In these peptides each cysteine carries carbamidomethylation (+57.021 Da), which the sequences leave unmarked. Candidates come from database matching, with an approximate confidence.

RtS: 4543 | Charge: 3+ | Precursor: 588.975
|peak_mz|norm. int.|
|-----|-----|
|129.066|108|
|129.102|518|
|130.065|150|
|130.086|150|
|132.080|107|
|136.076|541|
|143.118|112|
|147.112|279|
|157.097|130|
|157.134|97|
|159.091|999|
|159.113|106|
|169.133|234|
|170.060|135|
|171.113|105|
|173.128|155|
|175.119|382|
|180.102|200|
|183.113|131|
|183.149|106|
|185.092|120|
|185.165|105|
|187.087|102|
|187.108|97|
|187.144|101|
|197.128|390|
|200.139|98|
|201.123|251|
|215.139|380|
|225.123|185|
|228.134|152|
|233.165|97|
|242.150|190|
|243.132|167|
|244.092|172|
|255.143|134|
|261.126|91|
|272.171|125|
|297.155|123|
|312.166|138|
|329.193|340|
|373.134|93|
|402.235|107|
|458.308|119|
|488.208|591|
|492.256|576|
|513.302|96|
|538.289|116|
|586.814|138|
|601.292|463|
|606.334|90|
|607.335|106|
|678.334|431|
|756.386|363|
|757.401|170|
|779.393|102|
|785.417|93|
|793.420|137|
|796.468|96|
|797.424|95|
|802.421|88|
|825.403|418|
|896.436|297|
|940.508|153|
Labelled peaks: Imm-Y (136.08), Imm-W (159.09), y1 (175.12), b2-NH3 (183.11), b2 (200.14), y2-NH3 (255.14), y2 (272.17), y3-NH3 (312.17), y3 (329.19), int EQD (373.13), y4 (492.26), b5 (513.30), y5 (678.33), b7 (756.39), y6 (825.40), y7 (896.44), b9 (940.51)
Best candidate: KAALEQDLAFWYGPR
Confidence: 99%
PTMs: none | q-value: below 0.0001 | Species: Homo sapiens | Residues whose order the peaks leave open: K1-A2, A3-E5, Q6-D7

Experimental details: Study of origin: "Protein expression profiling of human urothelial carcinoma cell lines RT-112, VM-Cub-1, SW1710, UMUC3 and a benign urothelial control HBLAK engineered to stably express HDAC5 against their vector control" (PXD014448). The sample is from Homo sapiens. Recorded for this sample: strain: VM-CUB-1; material: cultured cells; genotype: HDAC5 overexpression (lentiviral); health: urothelial carcinoma; medium: DMEM GlutaMAX with 10% fetal calf serum. Protease used: trypsin. The spectra come from Q Exactive, and fragmentation was by HCD.